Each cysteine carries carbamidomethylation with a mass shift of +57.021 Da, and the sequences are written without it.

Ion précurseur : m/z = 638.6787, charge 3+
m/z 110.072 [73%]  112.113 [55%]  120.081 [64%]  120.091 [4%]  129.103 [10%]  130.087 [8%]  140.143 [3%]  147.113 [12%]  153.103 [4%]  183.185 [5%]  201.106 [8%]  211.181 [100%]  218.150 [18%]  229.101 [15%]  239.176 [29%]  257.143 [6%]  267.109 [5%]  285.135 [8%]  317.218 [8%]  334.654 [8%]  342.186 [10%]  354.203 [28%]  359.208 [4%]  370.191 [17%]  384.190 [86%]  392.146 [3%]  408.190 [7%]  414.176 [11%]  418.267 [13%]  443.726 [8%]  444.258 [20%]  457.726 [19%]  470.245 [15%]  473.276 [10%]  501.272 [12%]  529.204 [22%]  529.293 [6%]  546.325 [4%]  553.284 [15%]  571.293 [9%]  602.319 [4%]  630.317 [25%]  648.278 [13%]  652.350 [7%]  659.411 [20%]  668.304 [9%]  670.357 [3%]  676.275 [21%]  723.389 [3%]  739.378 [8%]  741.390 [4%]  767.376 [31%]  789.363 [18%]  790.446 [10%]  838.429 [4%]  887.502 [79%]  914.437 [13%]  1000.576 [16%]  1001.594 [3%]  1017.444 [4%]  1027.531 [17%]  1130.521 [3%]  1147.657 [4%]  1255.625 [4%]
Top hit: (+26)-VLDFEHFLPMLQTVAK (prob. 0.90)
Mods: an acetaldehyde adduct on the N-terminus
Precursor mass error: +1.1 ppm
Matched intensity: 80%
Bond coverage: 14 of 15
Protein match: Myosin light polypeptide 6 (MYL6, P60660)
Position in protein: 64-79
Protein's organism: Homo sapiens
Matched peaks:
147.11  y1
218.15  y2
317.22  y3
418.27  y4
546.33  y5
659.41  y6
790.45  y7
887.50  y8
444.26  y8²⁺
1000.58  y9
1147.66  y10
838.43  y14²⁺
239.18  b2
354.20  b3
501.27  b4
630.32  b5
767.38  b6
384.19  b6²⁺
914.44  b7
457.73  b7²⁺
1027.53  b8
1255.63  b10
129.10  y1-H2O
130.09  y1-NH3
529.29  y5-NH3
211.18  a2
473.28  a4
602.32  a5
739.38  a6
201.11  internal PM-CO
229.10  internal PM
267.11  internal EH
285.14  internal HF
342.19  internal LPM
392.15  internal DFE
414.18  internal FEH
470.25  internal PMLQ
529.20  internal DFEH
571.29  internal PMLQT
670.36  internal PMLQTV
110.07  imm(H)
120.08  imm(F)

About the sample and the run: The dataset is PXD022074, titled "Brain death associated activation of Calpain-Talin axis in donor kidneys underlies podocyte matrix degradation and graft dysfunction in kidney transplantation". This one is from Homo sapiens. Recorded for this sample: run type: fraction series; material: kidney cortex biopsy, pooled; fraction: gel slice 22. The proteins underwent trypsin digestion. What were the spectra measured on? Q Exactive HF.